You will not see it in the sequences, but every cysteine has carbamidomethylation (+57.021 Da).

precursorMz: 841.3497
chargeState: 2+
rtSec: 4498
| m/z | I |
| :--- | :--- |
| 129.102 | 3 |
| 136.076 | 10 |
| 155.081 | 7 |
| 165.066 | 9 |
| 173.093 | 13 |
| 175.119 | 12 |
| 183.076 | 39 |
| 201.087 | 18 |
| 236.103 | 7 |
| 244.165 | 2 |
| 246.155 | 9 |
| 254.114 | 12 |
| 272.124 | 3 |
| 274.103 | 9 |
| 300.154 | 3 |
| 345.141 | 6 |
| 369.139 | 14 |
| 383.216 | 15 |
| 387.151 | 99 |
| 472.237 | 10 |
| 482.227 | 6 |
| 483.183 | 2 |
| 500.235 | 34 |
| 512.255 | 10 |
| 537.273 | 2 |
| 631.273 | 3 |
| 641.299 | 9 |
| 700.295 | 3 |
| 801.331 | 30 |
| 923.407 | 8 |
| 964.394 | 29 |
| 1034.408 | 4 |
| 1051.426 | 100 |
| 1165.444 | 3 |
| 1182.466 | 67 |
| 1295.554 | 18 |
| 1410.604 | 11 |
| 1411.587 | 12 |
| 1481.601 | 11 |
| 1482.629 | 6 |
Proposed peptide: (ac)-ASADLMSYCEEHAR
Est. probability: 85%
Runners-up: -
Modified residues: acetylation on the N-terminus
Share of listed intensity explained: 87%
Cleavages seen: 12 of 13
Source protein: Guanine nucleotide-binding protein G(I)/G(S)/G(O) subunit gamma-12 (Gng12, Q9DAS9)
Residues: 35-48
Order not shown by the fragments: A1-S2
Explained peaks:
y1 175.119
y2 246.155
y3 383.216
y4 512.255
y5 641.299
y6 801.331
y7 964.394
y8 1051.426
y9 1182.466
y10 1295.554
b2 201.087
b3 272.124
b4 387.151
b5 500.235
b6 631.273
y8-NH3 1034.408
y9-NH3 1165.444
b2-H2O 183.076
b3-H2O 254.114
b4-H2O 369.139
b5-H2O 482.227
b7-H2O 700.295
a2 173.093
a5 472.237
int SAD 274.103
int ADL 300.154
Imm-Y 136.076

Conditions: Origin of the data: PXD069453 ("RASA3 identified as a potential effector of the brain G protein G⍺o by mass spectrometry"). The sample was sourced from Mus musculus. Experimental condition: material: whole brain lysate immunoprecipitate; treatment: anti-Gαo IP, GDP; dose: 100 µM nucleotide; extract: gel plug in-gel tryptic digest. Peptides were generated by digestion with trypsin. Acquisition was done on Q Exactive Plus.